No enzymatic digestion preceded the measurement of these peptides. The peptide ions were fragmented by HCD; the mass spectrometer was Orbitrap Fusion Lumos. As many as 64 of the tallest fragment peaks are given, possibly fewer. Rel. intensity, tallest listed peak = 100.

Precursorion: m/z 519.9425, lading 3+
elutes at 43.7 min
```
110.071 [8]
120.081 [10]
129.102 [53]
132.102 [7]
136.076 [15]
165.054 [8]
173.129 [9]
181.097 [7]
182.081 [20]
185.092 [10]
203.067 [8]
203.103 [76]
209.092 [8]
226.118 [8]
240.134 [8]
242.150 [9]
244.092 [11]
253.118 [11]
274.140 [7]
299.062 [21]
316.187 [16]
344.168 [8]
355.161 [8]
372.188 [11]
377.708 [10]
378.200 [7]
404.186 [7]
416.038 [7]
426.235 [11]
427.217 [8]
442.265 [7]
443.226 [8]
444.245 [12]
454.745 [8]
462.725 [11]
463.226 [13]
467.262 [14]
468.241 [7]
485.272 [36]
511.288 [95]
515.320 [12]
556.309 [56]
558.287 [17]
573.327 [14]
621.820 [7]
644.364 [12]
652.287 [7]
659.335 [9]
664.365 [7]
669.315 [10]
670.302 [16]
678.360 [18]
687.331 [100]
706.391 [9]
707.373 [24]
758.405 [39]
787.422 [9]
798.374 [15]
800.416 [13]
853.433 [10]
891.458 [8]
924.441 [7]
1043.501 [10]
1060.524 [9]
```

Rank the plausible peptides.
1. SDKLNEINEKIAPS (very high)

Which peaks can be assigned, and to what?
b_6 (687.331) | y_2 (203.103) | y_7 (758.405) | internal-KLNE (485.272) | b_12 2+ (678.360) | b_5 (558.287) | b_6-NH3 (670.302) | b_7 (800.416) | b_4 (444.245) | y_5 (515.320) | y_6 (644.364) | b_4-H2O (426.235) | internal-NEK (372.188) | b_6-H2O (669.315) | b_9 (1043.501) | y_2-H2O (185.092) | a_6 (659.335) | b_4-NH3 (427.217) | b_6 2+ (344.168) | b_2 (203.067) | internal-EKIA (442.265) | y_3 (274.140)

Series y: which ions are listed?
y2, y3, y5, y6 and y7.

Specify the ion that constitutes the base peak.
The m/z 687.331 peak is b_6, meaning the first 6 residues (SDKLNE), charge 1+.

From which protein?
Carbamoyl-phosphate synthase [ammonia], mitochondrial (CPS1, P31327), residues 551 to 564.

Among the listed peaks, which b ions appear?
b2, b4, b5, b6, b7, b9 and b12.